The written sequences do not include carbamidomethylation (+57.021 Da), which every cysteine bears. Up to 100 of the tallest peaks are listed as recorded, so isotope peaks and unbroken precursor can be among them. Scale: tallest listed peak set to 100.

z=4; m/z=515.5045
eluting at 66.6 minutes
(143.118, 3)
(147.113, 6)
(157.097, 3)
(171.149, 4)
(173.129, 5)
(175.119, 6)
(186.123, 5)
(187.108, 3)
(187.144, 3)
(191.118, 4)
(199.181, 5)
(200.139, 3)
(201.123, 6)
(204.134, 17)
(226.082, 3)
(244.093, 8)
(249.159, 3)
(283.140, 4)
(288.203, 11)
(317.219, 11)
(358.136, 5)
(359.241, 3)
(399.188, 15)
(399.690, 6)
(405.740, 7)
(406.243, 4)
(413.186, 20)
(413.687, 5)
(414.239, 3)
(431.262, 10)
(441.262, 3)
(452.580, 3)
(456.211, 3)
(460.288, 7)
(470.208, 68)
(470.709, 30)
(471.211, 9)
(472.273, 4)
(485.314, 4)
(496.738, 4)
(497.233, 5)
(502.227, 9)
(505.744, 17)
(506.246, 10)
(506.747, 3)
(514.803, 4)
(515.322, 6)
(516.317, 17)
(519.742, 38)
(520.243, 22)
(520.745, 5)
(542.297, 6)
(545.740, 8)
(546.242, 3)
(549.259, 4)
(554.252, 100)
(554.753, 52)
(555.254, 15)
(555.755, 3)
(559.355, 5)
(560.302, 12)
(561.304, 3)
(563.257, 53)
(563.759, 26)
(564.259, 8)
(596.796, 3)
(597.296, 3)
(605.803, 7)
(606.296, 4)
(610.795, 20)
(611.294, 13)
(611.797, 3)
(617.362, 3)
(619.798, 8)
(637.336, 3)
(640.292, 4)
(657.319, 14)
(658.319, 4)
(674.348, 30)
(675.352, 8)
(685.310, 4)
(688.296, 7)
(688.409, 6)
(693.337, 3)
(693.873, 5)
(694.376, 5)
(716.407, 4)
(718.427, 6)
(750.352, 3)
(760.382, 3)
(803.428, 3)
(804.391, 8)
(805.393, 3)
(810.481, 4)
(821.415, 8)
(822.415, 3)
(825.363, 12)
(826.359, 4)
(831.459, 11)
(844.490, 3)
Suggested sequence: DRTEWHNVSIFNENLGK (99%)
Modified residues: none | Formula: C90H135N27O29 | Theoretical neutral mass: 2057.9919 Da | Precursor error: -1.5 ppm | Explained intensity: 71% | Backbone bonds with an ion: 12 of 16 | Observed mass: 2057.989 Da
Peak annotations:
y1	147.113
y2	204.134
y3	317.219
y4	431.262
y5	560.302
y6	674.348
y7	821.415
b4	502.227
b6	825.363
b6 2+	413.186
b7 2+	470.208
b8 2+	519.742
b9 2+	563.257
b10 2+	619.798
b11 2+	693.337
b12 2+	750.352
y2-H2O	186.123
y2-NH3	187.108
y4-NH3	414.239
y5-H2O	542.297
y6-NH3	657.319
y7-NH3	804.391
b9-H2O 2+	554.252
b10-H2O 2+	610.795
internal SI-CO	173.129
internal SI	201.123
internal NE-H2O	226.082
internal NE	244.093
internal NEN	358.136
b6 2+ 13C	413.687
b7 2+ 13C	470.709
b7 2+ 13C2	471.211
b8 2+ 13C	520.243
b8 2+ 13C2	520.745
b9-H2O 2+ 13C	554.753
b9-H2O 2+ 13C2	555.254
b9-H2O 2+ 13C3	555.755
y5 13C	561.304
b9 2+ 13C	563.759
b9 2+ 13C2	564.259
b10-H2O 2+ 13C	611.294
b10-H2O 2+ 13C2	611.797
y6-NH3 13C	658.319
y6 13C	675.352
y7-NH3 13C	805.393
y7 13C	822.415
b6 13C	826.359

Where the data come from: Source organism: Methylocystis hydrogenophila. The sample: strain: SC2; material: cells. Digestion: trypsin. The instrument was Q Exactive.